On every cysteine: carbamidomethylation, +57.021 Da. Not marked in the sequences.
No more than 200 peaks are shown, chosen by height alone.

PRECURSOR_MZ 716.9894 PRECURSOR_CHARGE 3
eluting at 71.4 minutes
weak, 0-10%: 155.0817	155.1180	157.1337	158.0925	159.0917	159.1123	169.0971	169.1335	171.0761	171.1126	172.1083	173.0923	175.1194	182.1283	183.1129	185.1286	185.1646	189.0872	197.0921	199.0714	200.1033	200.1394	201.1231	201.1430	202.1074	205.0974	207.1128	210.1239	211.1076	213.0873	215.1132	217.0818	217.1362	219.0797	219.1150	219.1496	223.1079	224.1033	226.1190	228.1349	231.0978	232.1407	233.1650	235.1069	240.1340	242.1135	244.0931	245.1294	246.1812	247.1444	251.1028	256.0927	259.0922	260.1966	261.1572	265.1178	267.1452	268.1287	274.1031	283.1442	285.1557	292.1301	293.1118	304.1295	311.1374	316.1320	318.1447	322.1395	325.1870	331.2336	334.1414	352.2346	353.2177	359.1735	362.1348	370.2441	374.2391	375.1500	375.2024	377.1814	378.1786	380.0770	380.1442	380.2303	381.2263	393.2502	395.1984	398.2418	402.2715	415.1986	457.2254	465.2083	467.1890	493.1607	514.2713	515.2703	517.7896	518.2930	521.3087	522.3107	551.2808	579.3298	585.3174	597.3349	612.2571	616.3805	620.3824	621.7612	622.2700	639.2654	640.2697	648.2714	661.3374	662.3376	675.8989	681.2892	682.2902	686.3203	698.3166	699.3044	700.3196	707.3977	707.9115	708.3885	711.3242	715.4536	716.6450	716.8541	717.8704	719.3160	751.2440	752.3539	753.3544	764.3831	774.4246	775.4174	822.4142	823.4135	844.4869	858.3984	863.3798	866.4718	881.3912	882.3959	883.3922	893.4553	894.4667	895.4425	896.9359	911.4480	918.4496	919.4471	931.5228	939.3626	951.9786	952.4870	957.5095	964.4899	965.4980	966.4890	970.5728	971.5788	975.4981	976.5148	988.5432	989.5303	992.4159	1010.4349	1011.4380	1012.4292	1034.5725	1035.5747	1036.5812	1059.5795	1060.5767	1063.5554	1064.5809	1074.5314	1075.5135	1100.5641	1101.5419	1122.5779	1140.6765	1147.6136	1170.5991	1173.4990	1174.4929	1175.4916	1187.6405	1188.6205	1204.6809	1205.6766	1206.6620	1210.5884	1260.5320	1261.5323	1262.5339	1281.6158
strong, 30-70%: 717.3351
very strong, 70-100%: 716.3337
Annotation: immonium W 159.0917, y_2 246.1812, b_3-H2O 256.0927, b_3 274.1031, b_4 375.1500, y_3 393.2502, y_4 579.3298, y_6 822.4142, y_6 iso1 823.4135, y_7 893.4553, y_7 iso1 894.4667, b_9 939.3626, y_8 964.4899, y_8 iso1 965.4980, y_9 1063.5554, y_10 1210.5884
Likeliest peptide: GSETSDYQAM(ox)VAADQWFVK
Match probability: 0.90
Elemental formula: C94H137N23O33S
Theoretical neutral mass: 2147.9470 Da
Share of listed intensity explained: 5%
Cleavages seen: 10 of 18
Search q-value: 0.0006
Protein's organism: Ectocarpus siliculosus

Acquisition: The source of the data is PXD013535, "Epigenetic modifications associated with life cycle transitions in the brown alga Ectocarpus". The sample was taken from Ectocarpus siliculosus. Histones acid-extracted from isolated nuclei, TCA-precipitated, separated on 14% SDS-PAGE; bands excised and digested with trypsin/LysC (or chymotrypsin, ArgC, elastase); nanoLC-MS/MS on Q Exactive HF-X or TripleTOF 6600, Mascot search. Sample details: strain: Ec32; material: histones from isolated nuclei; extract: acid-extracted histones, SDS-PAGE gel band, protease digest. The protein sample was treated with trypsin for digestion. Instrument: Q Exactive HF-X; fragmentation: HCD.